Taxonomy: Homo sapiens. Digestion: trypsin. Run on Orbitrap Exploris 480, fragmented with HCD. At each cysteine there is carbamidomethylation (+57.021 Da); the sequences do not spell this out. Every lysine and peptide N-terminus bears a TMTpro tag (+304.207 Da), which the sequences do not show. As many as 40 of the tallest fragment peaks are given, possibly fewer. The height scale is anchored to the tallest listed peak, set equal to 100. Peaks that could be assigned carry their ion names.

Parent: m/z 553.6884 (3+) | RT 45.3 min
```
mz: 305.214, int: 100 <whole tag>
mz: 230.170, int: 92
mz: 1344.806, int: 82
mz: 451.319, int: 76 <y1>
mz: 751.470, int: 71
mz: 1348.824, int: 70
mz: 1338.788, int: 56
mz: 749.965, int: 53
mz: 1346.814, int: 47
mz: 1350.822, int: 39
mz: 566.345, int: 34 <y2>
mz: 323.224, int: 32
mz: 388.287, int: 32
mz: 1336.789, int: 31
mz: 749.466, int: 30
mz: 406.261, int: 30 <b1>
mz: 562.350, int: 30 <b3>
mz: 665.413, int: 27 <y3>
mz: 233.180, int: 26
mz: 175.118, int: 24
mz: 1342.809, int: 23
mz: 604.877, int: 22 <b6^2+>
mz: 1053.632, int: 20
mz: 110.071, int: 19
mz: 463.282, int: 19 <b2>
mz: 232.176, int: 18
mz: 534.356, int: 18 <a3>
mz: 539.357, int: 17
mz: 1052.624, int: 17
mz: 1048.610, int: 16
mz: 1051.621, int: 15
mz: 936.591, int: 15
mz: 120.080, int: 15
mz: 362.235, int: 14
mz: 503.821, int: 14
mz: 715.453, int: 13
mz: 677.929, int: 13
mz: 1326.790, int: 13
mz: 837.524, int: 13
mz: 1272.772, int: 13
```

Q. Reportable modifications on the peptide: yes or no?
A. No, there is none to report.

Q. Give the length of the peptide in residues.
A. Residues: 7.

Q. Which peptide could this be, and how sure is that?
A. TGVKVDK
P(correct): 99%
Could also be: none

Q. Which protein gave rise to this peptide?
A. Rho GDP-dissociation inhibitor 2 (ARHGDIB, P52566), residues 132 to 138.